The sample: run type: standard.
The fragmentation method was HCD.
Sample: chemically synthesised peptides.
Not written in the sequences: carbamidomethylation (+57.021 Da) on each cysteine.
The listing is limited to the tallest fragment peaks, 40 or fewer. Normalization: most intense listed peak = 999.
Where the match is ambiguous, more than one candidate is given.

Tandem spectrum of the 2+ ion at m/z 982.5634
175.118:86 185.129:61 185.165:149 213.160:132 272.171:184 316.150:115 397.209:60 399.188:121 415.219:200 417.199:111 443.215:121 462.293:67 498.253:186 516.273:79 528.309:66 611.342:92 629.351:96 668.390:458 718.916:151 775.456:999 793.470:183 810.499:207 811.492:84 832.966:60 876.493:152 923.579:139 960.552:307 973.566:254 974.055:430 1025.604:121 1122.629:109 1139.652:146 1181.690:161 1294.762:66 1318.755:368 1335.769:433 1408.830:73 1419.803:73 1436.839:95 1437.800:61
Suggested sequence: VISDLTPVSELPLTARPR
Confidence in the match: 99%
Next best: -
Chemical formula: C87H150N24O27
Calculated monoisotopic mass: 1963.1102 Da
Matched intensity: 79%
Peak labels: 175.12 [y1], 272.17 [y2], 810.50 [y7], 923.58 [y8], 1139.65 [y10], 1335.77 [y12], 668.39 [y12²⁺], 1436.84 [y13], 718.92 [y13²⁺], 775.46 [y14²⁺], 832.97 [y15²⁺], 876.49 [y16²⁺], 213.16 [b2], 415.22 [b4], 528.31 [b5], 629.35 [b6], 793.47 [y7-NH3], 1122.63 [y10-NH3], 1318.76 [y12-NH3], 1419.80 [y13-NH3], 397.21 [b4-H2O], 611.34 [b6-H2O], 185.17 [a2], 973.57 [prec-H2O²⁺], 974.06 [prec-NH3²⁺], 316.15 [ISD internal], 417.20 [SDLT internal]